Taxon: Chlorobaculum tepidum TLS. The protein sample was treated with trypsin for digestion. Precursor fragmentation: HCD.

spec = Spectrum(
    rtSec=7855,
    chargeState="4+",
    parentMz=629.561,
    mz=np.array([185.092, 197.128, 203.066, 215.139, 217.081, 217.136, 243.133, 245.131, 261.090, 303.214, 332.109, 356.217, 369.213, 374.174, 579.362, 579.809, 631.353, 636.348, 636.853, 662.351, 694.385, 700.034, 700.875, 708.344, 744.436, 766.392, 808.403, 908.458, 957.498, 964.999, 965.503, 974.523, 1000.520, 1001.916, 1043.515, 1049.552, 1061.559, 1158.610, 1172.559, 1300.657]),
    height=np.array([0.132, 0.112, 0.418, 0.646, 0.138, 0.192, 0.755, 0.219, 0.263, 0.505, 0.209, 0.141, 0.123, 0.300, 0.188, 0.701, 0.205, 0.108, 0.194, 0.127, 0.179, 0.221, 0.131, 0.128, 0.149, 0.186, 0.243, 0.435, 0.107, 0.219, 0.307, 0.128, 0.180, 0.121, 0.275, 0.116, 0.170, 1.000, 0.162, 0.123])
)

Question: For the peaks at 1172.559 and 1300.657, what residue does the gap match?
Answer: Difference 128.098, in line with lysine (K) (residue mass 128.095).

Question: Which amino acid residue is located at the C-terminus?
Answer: R = arginine.

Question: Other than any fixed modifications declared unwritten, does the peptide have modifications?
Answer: No modifications to list.

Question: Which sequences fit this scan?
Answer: SDESPALSLSIDKESFDDYIKR
Estimated confidence: 0.99

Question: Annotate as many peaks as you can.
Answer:
mz,ion
203.07,b2
303.21,y2
332.11,b3
369.21,int SPAL
579.36,y4
694.39,y5
708.34,y11^2
808.40,y13^2
908.46,y15^2
965.00,y16^2
965.50,y16^2 M+1
1000.52,y17^2
1043.52,y8
1172.56,y9
1300.66,y10
Likely also present: IELMELPSTEIVNDKR/3 at m/z 629.67, with b2 243.13, b3 356.22, y5 631.35, y6 744.44, y8 974.52, y9 1061.56, y10 1158.61